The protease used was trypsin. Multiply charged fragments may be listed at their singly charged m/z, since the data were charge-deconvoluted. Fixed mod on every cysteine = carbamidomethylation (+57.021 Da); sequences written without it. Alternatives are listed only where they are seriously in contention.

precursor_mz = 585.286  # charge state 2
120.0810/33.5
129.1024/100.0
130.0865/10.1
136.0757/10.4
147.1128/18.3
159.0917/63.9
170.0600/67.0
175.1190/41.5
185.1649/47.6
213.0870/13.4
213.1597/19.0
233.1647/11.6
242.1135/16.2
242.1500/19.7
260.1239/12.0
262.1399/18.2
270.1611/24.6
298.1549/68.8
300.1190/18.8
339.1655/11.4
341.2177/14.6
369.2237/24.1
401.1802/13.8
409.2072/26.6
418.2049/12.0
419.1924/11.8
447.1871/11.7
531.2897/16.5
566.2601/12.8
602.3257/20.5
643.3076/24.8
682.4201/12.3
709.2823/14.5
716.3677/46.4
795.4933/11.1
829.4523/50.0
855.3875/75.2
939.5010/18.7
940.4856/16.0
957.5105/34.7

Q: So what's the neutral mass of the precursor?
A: A neutral mass of 1168.557 Da follows from (m/z − 1.00728) × 2.

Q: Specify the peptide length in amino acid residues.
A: Number of residues: 9.

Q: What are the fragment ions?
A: y1 +K 147.11; y2 +D 262.14; y3 +F 409.21; y5 +SF 643.31; y7 +PD 855.39; y1-H2O 129.10; y1-NH3 130.09; y7-H2O++ 419.19; b2-NH3 298.15; internal PDS 300.12; internal PDSF 447.19; internal PDSFFD 709.28; imm F 120.08; imm W 159.09

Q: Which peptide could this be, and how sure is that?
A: WKPDSFFDK, 0.99

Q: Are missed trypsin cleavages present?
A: Missed cleavages: none.

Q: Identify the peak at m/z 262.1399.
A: m/z 262.1399, ion y2, the last 2 residues (DK), charge 1+.

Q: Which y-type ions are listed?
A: y1, y2, y3, y5 and y7.

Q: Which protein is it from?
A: diphthine methyl ester synthase (LOC118275691, A0A9R0DQ99, Spodoptera frugiperda), residues 140 to 148; it is shared, with other genes numbering 1.